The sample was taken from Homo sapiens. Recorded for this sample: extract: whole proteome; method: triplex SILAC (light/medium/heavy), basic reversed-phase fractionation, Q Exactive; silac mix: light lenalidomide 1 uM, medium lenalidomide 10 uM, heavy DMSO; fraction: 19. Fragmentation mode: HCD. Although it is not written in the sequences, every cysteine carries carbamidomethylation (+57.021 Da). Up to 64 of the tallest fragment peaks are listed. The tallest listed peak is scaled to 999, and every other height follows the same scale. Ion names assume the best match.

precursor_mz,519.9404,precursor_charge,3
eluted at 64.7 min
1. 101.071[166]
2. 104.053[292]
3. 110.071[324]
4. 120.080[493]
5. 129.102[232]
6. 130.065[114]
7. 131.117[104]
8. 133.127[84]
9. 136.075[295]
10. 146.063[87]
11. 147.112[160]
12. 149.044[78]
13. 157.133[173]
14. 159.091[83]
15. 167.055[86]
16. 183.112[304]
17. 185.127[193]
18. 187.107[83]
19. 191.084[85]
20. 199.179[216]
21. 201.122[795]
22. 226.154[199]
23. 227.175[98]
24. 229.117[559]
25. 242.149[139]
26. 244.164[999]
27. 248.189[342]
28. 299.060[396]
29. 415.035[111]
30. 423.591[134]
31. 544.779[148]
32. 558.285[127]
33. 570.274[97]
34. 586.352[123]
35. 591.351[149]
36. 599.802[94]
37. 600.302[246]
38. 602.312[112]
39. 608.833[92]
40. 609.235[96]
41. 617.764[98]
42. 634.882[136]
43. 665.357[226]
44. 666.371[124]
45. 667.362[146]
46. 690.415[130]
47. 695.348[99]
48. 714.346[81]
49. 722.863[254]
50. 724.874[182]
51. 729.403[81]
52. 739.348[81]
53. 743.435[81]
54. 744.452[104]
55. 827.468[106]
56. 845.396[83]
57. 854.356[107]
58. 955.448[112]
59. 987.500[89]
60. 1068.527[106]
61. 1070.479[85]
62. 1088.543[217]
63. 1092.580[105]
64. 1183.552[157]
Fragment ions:
m/z 147.112: y1 +K
m/z 244.164: y2 +P
m/z 591.351: y5 +FSL
m/z 690.415: y6 +V
m/z 827.468: y7 +H
m/z 987.500: y8 +C
m/z 1088.543: y9 +T
m/z 544.779: y9²⁺
m/z 665.357: y11²⁺ +LQ
m/z 722.863: y12²⁺ +D
m/z 229.117: b2 +LD
m/z 129.102: y1-H2O
m/z 226.154: y2-H2O
m/z 599.802: y10-H2O²⁺
m/z 600.302: y10-NH3²⁺
m/z 714.346: y12-NH3²⁺
m/z 1183.552: b10-H2O
m/z 201.122: a2
m/z 242.149: LQ internal
m/z 101.071: imm. Q
m/z 110.071: imm. H
m/z 120.080: imm. F
Possible identities:
#1 LDLQTCHVFSLPK [99%]
Molecular formula: C70H112N18O20S | Theoretical neutral mass: 1556.8021 Da | Precursor error: -1.7 ppm | Cleavages seen: 9 of 12 | Protein: Lysophosphatidylcholine acyltransferase 2 (LPCAT2, Q7L5N7) | Position in protein: 504-516 | Precursor neutral mass: 1556.799 Da